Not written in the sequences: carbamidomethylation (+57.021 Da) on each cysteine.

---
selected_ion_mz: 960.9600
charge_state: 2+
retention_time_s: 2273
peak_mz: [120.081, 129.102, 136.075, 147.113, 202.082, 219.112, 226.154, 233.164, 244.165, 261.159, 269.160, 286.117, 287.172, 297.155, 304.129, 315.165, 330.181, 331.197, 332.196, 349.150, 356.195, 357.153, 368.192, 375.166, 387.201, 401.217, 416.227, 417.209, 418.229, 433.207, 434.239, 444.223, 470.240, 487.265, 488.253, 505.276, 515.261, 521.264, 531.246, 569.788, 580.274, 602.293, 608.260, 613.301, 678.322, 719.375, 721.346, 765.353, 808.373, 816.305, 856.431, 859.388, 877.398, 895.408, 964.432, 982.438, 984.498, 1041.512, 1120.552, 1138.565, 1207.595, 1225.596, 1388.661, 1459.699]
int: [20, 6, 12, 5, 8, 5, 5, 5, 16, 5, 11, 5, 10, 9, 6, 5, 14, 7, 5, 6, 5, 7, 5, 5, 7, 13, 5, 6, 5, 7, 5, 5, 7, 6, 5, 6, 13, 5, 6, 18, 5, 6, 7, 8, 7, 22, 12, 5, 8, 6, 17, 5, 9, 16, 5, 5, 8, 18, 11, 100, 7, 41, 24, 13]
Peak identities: [(147.11, "y1 +K"), (244.17, "y2 +P"), (331.20, "y3 +S"), (418.23, "y4 +S"), (719.38, "y7 +GML"), (856.43, "y8 +H"), (984.50, "y10 +GA"), (1041.51, "y11 +G"), (521.26, "y11 2+"), (1138.57, "y12 +P"), (569.79, "y12 2+"), (1225.60, "y13 +S"), (613.30, "y13 2+"), (1388.66, "y14 +Y"), (1459.70, "y15 +A"), (202.08, "b3 +GGS"), (315.17, "b4 +L"), (129.10, "y1-H2O"), (226.15, "y2-H2O"), (1120.55, "y12-H2O"), (1207.60, "y13-H2O"), (721.35, "y15-H2O 2+"), (297.16, "b4-H2O"), (444.22, "b5-H2O"), (515.26, "b6-H2O"), (678.32, "b7-H2O"), (765.35, "b8-H2O"), (287.17, "a4"), (219.11, "internal FA"), (233.16, "internal LF-CO"), (261.16, "internal LF"), (332.20, "internal LFA"), (120.08, "imm F"), (136.08, "imm Y")]
First choice: GGSLFAYSPGGAHGMLSSPK, probability 0.99
PTMs: none; Theoretical neutral mass: 1919.9200 Da; Bonds covered: 14 of 19; Protein: AT-rich interactive domain-containing protein 3A (ARID3A, Q99856); Location: 355-374; Protein's organism: Homo sapiens

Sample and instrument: The sample was sourced from Homo sapiens. The data were collected using HCD fragmentation.